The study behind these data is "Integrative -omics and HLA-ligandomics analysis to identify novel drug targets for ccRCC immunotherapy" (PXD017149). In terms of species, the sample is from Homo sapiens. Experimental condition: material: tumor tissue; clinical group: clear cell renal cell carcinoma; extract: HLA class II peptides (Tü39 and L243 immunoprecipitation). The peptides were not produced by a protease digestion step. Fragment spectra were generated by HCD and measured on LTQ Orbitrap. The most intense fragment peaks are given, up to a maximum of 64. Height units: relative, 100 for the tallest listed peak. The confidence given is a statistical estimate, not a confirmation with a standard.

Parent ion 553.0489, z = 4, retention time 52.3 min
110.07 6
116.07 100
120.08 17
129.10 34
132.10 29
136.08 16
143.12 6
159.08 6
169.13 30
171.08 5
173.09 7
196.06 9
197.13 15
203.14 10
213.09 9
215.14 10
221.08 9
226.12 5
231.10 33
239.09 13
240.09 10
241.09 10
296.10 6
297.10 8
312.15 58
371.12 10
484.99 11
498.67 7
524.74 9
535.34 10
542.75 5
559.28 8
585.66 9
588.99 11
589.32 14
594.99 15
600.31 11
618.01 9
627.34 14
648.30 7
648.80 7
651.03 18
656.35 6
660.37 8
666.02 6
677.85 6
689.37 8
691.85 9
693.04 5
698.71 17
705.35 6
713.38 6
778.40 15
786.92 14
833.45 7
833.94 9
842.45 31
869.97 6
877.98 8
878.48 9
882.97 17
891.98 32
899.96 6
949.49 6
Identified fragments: y1 116.07, y3-H2O 312.15, y2 231.10, b16²⁺ 891.98, b15²⁺ 842.45, internal-VP-CO 169.13, b19³⁺ 698.71, b16-H2O²⁺ 882.97, b16³⁺ 594.99, b14²⁺ 778.40, internal-VP 197.13, b17³⁺ 627.34, b6 600.31, b15-NH3²⁺ 833.94, y2-H2O 213.09, b18³⁺ 660.37, b15-H2O²⁺ 833.45, b2 159.08
Best match: GTGQKQIWRIEGSNKVPVDP 0.99
Modifications: none | Formula: C97H157N29O30 | Calculated monoisotopic mass: 2208.1651 Da | Explained intensity: 49% | Source protein: Gelsolin (GSN, P06396) | Neutral mass: 2208.166 Da | Stretches of unproven order: G1-T2, G3-Q6, I7-N14